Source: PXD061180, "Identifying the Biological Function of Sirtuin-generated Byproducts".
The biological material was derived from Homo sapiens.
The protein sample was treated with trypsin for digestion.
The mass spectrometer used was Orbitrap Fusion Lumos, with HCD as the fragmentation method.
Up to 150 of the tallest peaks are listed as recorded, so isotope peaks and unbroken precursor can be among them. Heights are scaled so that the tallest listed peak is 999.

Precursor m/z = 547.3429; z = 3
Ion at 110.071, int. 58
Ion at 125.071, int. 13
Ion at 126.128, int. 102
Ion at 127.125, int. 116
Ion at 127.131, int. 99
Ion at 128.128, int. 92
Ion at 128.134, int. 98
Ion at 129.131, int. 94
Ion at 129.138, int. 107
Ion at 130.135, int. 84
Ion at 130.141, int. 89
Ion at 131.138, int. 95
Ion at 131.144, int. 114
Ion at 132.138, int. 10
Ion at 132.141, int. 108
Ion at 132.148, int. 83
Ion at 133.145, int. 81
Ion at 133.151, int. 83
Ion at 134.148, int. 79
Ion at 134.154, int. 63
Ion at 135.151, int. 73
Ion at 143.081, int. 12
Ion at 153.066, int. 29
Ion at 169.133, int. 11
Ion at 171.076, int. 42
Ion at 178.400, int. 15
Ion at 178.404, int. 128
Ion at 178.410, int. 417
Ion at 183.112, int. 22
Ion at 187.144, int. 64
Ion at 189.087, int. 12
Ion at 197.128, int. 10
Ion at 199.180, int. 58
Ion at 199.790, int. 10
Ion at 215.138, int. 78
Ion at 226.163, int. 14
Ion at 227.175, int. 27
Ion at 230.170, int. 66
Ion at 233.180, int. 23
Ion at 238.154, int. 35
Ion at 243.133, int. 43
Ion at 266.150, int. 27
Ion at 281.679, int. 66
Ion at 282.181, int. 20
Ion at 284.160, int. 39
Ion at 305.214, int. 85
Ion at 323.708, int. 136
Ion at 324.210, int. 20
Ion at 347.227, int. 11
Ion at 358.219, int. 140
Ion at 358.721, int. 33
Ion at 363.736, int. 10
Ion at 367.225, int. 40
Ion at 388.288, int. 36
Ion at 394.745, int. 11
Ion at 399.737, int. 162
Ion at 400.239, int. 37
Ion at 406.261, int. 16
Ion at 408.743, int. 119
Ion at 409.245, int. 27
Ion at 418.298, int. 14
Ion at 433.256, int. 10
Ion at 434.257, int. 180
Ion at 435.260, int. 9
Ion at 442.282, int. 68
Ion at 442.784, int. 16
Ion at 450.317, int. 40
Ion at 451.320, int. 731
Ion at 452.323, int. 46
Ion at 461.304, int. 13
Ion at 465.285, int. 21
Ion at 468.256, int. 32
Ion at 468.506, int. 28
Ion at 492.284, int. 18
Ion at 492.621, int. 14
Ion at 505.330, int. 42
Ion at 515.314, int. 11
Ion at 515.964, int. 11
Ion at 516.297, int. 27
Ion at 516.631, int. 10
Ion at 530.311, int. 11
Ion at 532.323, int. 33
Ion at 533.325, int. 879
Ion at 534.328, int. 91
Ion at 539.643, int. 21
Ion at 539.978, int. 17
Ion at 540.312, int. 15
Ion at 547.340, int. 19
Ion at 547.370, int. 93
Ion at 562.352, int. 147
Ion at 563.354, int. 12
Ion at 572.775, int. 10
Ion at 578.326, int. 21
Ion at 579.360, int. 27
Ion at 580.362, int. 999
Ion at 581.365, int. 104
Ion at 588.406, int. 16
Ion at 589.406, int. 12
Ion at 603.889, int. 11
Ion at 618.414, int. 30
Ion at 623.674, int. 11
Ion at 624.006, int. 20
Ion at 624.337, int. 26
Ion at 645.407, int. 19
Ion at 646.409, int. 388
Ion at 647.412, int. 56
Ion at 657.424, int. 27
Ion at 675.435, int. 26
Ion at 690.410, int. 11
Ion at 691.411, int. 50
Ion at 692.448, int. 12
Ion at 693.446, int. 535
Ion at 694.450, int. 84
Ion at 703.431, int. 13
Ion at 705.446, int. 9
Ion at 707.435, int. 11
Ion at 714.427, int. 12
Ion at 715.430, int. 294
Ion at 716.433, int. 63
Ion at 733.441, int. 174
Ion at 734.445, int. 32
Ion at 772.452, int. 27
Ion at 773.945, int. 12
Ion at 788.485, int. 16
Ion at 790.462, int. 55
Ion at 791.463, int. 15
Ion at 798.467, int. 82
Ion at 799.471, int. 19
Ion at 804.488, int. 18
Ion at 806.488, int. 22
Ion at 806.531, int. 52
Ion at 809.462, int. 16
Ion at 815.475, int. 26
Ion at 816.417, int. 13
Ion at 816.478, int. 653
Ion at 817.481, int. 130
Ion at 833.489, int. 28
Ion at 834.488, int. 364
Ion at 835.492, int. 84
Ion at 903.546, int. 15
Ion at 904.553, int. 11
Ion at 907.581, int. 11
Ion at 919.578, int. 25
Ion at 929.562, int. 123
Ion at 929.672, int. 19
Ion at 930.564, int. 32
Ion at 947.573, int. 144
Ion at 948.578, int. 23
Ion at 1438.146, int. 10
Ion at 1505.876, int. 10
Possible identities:
1. (tmtpro)-EVISTLLEK(tmtpro), probability 99%
Molecular formula: C62[13C]14H132N12[15N]4O22 | Calculated monoisotopic mass: 1639.0053 Da | Bonds covered: 8 of 8 | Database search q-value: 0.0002 | Measured neutral mass: 1639.007 Da | Order not shown by the fragments: none
Annotated peaks: 451.32 y1 | 226.16 y1++ | 580.36 y2 | 693.45 y3 | 347.23 y3++ | 806.53 y4 | 907.58 y5 | 603.89 y8++ | 434.26 b1 | 533.33 b2 | 646.41 b3 | 733.44 b4 | 834.49 b5 | 947.57 b6 | 562.35 y2-H2O | 281.68 y2-H2O++ | 675.44 y3-H2O | 515.31 b2-H2O | 715.43 b4-H2O | 816.48 b5-H2O | 929.56 b6-H2O | 406.26 a1 | 505.33 a2 | 618.41 a3 | 705.45 a4 | 919.58 a6 | 547.34 p+++ | 171.08 internal-ST-H2O | 187.14 internal-TL-CO | 189.09 internal-ST | 197.13 internal-TL-H2O | 199.18 internal-LL-CO | 215.14 internal-TL | 227.18 internal-LL | 243.13 internal-LE | 305.21 whole tag | 126.13 reporter ion | 127.13 reporter ion | 127.13 reporter ion | 128.13 reporter ion | 128.13 reporter ion | 129.13 reporter ion | 129.14 reporter ion | 130.14 reporter ion | 130.14 reporter ion | 131.14 reporter ion | 131.14 reporter ion | 132.14 reporter ion | 132.14 reporter ion | 132.15 reporter ion | 133.15 reporter ion | 133.15 reporter ion | 134.15 reporter ion | 134.15 reporter ion | 135.15 reporter ion | 282.18 y2-H2O++ M+1 | 435.26 b1 M+1 | 452.32 y1 M+1 | 534.33 b2 M+1 | 563.35 y2-H2O M+1 | 581.37 y2 M+1 | 647.41 b3 M+1 | 694.45 y3 M+1 | 716.43 b4-H2O M+1 | 734.45 b4 M+1 | 817.48 b5-H2O M+1 | 835.49 b5 M+1 | 930.56 b6-H2O M+1 | 948.58 b6 M+1